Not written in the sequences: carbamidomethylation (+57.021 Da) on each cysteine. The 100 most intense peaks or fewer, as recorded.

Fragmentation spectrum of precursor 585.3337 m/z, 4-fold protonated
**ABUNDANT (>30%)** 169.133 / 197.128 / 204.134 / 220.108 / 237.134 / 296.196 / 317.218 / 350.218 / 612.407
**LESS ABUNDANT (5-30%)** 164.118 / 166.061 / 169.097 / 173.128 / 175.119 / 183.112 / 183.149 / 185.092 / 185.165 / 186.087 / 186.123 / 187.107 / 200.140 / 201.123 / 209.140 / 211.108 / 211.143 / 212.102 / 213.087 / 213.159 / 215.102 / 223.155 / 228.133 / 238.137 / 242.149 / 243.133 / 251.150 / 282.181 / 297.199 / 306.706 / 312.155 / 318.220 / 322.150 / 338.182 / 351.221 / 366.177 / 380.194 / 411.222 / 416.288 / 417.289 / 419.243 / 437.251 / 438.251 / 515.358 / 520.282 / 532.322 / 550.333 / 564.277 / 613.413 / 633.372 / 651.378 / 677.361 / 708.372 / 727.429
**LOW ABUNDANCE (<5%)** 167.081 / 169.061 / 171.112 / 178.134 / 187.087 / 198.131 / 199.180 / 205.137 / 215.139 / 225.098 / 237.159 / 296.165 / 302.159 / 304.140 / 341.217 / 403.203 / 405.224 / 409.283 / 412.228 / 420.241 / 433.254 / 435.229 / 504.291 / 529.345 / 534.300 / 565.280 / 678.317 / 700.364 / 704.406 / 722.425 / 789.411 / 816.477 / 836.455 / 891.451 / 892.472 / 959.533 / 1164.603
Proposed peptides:
1. VHLSLTANPSHLEIVDPVVLGK 0.99
Modifications: none; Calculated monoisotopic mass: 2337.3056 Da; Cleavages seen: 14 of 21; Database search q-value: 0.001
Interpreted peaks:
mz,ion
237.134,b2+
204.134,y2+
317.218,y3+
197.128,int PV
169.133,int PV-CO
350.218,b3+
296.196,int PVV
612.407,y6+
416.288,y4+
251.150,int HL
185.165,int IV-CO
209.140,a2+
312.155,int VDP
633.372,b6-H2O+
186.123,y2-H2O+
564.277,int PSHLE
306.706,y6++
223.155,int HL-CO
238.137,b2+ 13C
613.413,y6+ 13C
437.251,b4+
201.123,int LS
322.150,int PSH
727.429,y7+
419.243,b4-H2O+
411.222,int VDPV
515.358,y5+
351.221,b3+ 13C
183.112,int LS-H2O
550.333,b5+
213.159,int IV
186.087,int AN
532.322,b5-H2O+
185.092,int PS
215.102,int VD
318.220,y3+ 13C
173.128,int LS-CO
243.133,int LE
213.087,int DP
338.182,int HLS
651.378,b6+
212.102,int NP
187.107,y2-NH3+
417.289,y4+ 13C
297.199,int PVV 13C
438.251,b4+ 13C
677.361,int PSHLEI
380.194,int HLE
205.137,y2+ 13C
215.139,int LT
225.098,int SH
836.455,b8+
198.131,int PV 13C
722.425,b7+
700.364,b13++
304.140,int PSH-H2O
412.228,int VDPV 13C
171.112,int LG
565.280,int PSHLE 13C
167.081,int PS-H2O
409.283,int PVVL
704.406,b7-H2O+

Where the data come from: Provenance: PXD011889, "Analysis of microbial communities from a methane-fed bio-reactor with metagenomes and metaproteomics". Microbial communities from a methane-fed bioreactor using selenate as the electron acceptor were studied to link community members to methane oxidation and selenate reduction. Metagenomes from biological replicates served as the protein database for metaproteomic detection of expressed proteins. Experimental condition: organism: bioreactor microbial community (Methylocystis, Pseudoxanthomonas, Meiothermus); treatment: methane with selenate as electron acceptor. The proteins underwent trypsin digestion. Spectra from Q Exactive Plus, fragmentation method HCD.